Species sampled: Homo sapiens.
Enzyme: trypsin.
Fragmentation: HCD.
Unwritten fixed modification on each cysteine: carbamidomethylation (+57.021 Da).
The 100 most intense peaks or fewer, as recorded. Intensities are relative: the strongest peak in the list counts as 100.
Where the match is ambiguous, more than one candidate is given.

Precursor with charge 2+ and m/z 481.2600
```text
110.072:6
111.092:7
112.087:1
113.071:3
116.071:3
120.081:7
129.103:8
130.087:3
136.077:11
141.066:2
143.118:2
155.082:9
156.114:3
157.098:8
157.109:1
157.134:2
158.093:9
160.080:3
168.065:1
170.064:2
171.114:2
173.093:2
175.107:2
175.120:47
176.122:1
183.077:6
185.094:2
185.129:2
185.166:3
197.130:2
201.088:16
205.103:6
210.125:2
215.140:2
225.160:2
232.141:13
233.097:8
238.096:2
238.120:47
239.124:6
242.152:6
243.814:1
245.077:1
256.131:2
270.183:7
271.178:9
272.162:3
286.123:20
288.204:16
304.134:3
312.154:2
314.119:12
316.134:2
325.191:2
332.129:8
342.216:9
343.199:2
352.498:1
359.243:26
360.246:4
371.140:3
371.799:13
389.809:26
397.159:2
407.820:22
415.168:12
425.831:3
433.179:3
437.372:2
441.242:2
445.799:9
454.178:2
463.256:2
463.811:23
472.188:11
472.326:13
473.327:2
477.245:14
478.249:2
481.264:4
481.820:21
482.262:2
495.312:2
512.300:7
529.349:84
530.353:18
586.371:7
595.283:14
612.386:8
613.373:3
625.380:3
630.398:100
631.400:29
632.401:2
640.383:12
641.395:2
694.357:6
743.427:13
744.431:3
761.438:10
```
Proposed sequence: (+42.01)-GTMTGLALR - highly likely
Modified residues: acetylation on the N-terminus
Elemental formula: C40H72N12O13S
Calculated monoisotopic mass: 960.5063 Da
Precursor mass error: -0.8 ppm
Bond coverage: 7 of 8
Protein match: Matrilin-4 (MATN4, O95460)
Protein positions: 462-470
Taxon: Homo sapiens
Observed mass: 960.505 Da
Order not fixed by the main ion series: G1-T2
Peak identities: y1 = 175.120, y2 = 288.204, y3 = 359.243, y4 = 472.326, y5 = 529.349, y6 = 630.398, y7 = 761.438, b2 = 201.088, b3 = 332.129, b4 = 433.179, y1-H2O = 157.109, y1-NH3 = 158.093, y2-NH3 = 271.178, y3-NH3 = 342.216, y6-H2O = 612.386, y6-NH3 = 613.373, y7-H2O = 743.427, b2-H2O = 183.077, b3-H2O = 314.119, b4-H2O = 415.168, b5-H2O = 472.188, a2 = 173.093, a3 = 304.134, prec++ = 481.264, int. GL-CO = 143.118, int. LA-CO = 157.134, int. GL = 171.114, int. LA = 185.129, int. TM-CO = 205.103, int. TM = 233.097, int. GLA = 242.152, int. TGL = 272.162, int. TGLA = 343.199, R-NH3 immonium = 112.087, y1 iso1 = 176.122, y3 iso1 = 360.246, y4 iso1 = 473.327, y5 iso1 = 530.353, y6 iso1 = 631.400, y6 iso2 = 632.401, y7-H2O iso1 = 744.431